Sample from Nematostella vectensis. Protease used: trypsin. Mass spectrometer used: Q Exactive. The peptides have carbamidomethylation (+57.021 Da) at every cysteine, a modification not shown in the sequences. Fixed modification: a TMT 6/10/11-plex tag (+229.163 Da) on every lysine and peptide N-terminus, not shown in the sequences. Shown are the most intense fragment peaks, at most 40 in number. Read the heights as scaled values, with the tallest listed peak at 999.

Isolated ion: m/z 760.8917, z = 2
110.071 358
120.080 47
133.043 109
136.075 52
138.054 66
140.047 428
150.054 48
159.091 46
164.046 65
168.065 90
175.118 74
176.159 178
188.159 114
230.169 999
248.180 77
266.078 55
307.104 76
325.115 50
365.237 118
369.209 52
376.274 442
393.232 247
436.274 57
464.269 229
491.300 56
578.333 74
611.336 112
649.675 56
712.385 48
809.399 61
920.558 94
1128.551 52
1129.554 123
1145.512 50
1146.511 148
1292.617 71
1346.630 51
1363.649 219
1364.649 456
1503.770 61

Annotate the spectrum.
whole tag: 230.169
y1: 376.274
b1: 393.232
b2: 464.269
a1: 365.237
b3: 611.336
imm. C(cam): 133.043
y3: 578.333
y5: 809.399
a2: 436.274
y2: 491.300
y8: 1128.551
imm. Y: 136.075
b8: 1145.512
b4: 712.385
imm. F: 120.080

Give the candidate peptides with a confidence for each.
YAFTCASDK (confidence 99%)

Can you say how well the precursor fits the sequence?
We calculate m/z 760.8946, so the error is -3.8 ppm.